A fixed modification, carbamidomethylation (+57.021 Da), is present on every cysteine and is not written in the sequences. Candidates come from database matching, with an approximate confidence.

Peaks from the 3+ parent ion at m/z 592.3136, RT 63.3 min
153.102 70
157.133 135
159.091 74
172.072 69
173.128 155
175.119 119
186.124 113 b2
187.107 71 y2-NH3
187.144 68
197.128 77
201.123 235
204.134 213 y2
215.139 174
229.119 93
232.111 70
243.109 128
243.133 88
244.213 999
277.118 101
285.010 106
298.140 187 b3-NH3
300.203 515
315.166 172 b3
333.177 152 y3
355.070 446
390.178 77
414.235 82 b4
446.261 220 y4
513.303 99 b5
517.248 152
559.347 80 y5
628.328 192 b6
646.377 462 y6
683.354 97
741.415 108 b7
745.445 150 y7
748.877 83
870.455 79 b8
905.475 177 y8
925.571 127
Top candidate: GKEVVDIECVSIIEGK (confidence 0.99)
Elemental formula: C76H131N19O27S | Precursor mass error: +0.4 ppm | Share of listed intensity explained: 38% | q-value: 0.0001 | From protein: Cleavage and polyadenylation specificity factor subunit, putative (EHI_106110, C4M386) | Residues: 604-619 | Protein's organism: Entamoeba histolytica | Neutral mass: 1773.919 Da | Residues the ladder does not order: G1-K2, G15-K16

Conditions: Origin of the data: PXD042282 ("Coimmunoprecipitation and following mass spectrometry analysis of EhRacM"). The sample was prepared from Entamoeba histolytica HM-1:IMSS. Conditions of this sample: strain: HM-1:IMSS; material: trophozoites; genotype: empty vector (pEhEx-HA mock); treatment: DSP crosslinking; medium: BIS medium; extract: anti-HA co-immunoprecipitation eluate. The sample was digested using trypsin. The peptides were measured on Orbitrap Fusion Lumos.